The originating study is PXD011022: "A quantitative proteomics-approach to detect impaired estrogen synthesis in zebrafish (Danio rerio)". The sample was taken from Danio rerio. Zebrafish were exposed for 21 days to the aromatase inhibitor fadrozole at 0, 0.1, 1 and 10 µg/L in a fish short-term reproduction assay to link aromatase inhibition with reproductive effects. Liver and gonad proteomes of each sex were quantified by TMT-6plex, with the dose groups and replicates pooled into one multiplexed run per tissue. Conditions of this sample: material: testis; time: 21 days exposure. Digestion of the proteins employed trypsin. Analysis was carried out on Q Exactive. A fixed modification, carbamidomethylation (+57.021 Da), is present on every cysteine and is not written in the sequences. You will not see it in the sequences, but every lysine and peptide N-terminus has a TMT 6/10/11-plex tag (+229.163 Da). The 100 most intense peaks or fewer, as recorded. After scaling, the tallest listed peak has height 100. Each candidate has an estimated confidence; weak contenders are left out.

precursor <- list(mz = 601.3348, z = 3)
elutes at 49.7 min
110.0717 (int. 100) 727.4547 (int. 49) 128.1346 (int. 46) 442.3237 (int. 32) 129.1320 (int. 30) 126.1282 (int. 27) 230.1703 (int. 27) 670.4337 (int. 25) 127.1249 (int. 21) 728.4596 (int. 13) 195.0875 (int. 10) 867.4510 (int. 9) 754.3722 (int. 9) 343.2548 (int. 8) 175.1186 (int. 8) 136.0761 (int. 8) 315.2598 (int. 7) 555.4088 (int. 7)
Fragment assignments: 175.12 y1 +R, 754.37 y6, 867.45 y7 +I, 343.25 b1 +L, 442.32 b2 +V, 555.41 b3 +I, 670.43 b4 +D, 727.45 b5 +G, 315.26 a1, 195.09 int(GH), 110.07 imm. H, 136.08 imm. Y, 230.17 whole tag, 126.13 reporter, 127.12 reporter, 128.13 reporter, 129.13 reporter, 728.46 b5 13C
Best match: LVIDGHAITVYSER
Assignment confidence: 99%
Could also be: none close
Precursor error: -6.2 ppm
Matched intensity: 100%
Backbone bonds with an ion: 8 of 13
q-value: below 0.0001
Source protein: Glyceraldehyde-3-phosphate dehydrogenase (gapdh, Q5XJ10)
Protein positions: 65-78
Taxon: Danio rerio
Measured neutral mass: 1800.983 Da
Order not fixed by the main ion series: H6-A7, T9-E13